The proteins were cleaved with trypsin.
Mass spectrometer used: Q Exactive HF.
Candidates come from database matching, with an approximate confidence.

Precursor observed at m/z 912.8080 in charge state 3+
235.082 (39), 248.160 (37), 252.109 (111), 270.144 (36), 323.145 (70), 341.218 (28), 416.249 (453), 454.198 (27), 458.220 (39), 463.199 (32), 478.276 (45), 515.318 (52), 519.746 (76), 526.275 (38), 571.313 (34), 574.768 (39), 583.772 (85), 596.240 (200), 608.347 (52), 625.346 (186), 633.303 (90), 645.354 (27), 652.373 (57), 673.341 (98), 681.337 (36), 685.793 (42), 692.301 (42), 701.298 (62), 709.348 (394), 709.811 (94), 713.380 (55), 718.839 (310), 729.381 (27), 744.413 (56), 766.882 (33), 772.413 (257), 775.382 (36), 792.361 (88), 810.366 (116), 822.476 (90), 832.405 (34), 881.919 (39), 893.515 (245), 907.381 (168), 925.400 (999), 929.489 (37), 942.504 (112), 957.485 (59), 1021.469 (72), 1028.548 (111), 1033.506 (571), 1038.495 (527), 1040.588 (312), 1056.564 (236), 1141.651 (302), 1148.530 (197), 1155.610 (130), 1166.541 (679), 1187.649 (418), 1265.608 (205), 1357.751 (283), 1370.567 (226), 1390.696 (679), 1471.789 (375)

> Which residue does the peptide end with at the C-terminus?
Lysine, symbol K.

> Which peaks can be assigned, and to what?
248.160 y2
416.249 y4
515.318 y5
652.373 y6
822.476 y8
893.515 y9
1040.588 y10
1187.649 y11
1357.751 y13
1471.789 y14
252.109 b2
323.145 b3
596.240 b6
810.366 b8
925.400 b9
463.199 b9^2
1038.495 b10
519.746 b10^2
1166.541 b11
583.772 b11^2
1265.608 b12
633.303 b12^2
718.839 b14^2
775.382 b15^2
1155.610 y22-17^2
235.082 b2-17
692.301 b7-17
792.361 b8-18
907.381 b9-18
454.198 b9-18^2
1021.469 b10-17
1148.530 b11-18
574.768 b11-18^2
270.144 PAT internal
341.218 LQV internal
458.220 TDLQ internal

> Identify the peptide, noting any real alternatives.
NHASGEITDLQVNGLFFAIGHVPATK - 0.98

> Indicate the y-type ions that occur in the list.
y2, y4, y5, y6, y8, y9, y10, y11, y13 and y14.

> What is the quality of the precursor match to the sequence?
The theoretical m/z is 912.8083, which gives an error of -0.3 ppm.

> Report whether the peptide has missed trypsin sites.
None.